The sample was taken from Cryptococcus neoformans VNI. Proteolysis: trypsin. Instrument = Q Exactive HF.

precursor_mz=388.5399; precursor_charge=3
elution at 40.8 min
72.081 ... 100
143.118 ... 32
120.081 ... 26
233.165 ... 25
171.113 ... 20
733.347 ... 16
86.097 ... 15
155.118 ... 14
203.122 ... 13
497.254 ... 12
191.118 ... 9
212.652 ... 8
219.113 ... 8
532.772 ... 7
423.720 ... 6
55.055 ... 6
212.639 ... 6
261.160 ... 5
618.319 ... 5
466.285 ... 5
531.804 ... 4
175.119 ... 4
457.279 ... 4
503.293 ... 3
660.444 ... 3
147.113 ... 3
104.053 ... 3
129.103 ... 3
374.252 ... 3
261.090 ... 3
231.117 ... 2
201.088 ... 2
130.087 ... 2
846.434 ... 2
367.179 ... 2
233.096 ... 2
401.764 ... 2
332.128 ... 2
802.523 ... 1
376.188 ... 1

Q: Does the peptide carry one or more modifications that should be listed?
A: No reportable modification.

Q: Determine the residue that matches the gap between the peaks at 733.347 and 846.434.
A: Peak-to-peak difference 113.087; matches leucine or isoleucine (L/I), residue mass 113.084.

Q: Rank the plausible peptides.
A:
1. VAFIDDEAKR (99%)

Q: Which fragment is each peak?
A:
72.081 → imm V
86.097 → imm L/I
120.081 → imm F
143.118 → a2
171.113 → b2
175.119 → y1
191.118 → int. AF-CO
201.088 → int. EA
219.113 → int. AF
233.165 → int. FI-CO
261.160 → int. FI
367.179 → y6++
374.252 → y3
376.188 → int. FID
423.720 → y7++
497.254 → y8++
503.293 → y4
532.772 → y9++
618.319 → y5
733.347 → y6
846.434 → y7

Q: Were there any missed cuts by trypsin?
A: 1, namely after K9.

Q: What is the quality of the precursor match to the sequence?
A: Taking 388.5400 as the calculated m/z, the error equals -0.3 ppm.